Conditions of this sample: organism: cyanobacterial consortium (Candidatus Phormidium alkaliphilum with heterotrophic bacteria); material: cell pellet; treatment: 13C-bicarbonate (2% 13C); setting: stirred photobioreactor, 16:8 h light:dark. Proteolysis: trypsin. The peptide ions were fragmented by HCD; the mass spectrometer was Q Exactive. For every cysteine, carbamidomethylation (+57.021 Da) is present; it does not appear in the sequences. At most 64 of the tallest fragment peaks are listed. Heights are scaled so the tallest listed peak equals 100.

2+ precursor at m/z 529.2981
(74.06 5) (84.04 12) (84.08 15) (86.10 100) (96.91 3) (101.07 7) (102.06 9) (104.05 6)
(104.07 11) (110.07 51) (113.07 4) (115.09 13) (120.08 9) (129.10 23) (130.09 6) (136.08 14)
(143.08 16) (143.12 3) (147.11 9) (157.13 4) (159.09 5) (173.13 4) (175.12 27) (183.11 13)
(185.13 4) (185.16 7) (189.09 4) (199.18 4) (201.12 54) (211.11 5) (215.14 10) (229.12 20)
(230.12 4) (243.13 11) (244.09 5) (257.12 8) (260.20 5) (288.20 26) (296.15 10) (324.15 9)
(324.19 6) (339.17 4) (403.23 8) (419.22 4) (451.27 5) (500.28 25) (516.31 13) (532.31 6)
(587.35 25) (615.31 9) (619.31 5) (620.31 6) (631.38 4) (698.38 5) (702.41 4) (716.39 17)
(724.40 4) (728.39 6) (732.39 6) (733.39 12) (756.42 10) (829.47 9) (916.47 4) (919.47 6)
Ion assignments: 147.11 is y1 +K | 260.20 is y2 +L | 516.31 is y5 +GAQ | 587.35 is y6 +A | 716.39 is y7 +E | 829.47 is y8 +I | 229.12 is b2 +EV | 129.10 is y1-H2O | 130.09 is y1-NH3 | 698.38 is y7-H2O | 211.11 is b2-H2O | 324.19 is b3-H2O | 102.06 is a1 | 201.12 is a2 | 257.12 is int(GAQ) | 84.04 is imm E-H2O | 84.08 is imm K-NH3 | 86.10 is imm L/I | 101.07 is imm Q
Ranked matches:
  EVIEAGAQLK: 99%
PTMs: none | Formula: C46H80N12O16 | Share of listed intensity explained: 46% | Measured neutral mass: 1056.582 Da | Order not fixed by the main ion series: E1-V2, G6-Q8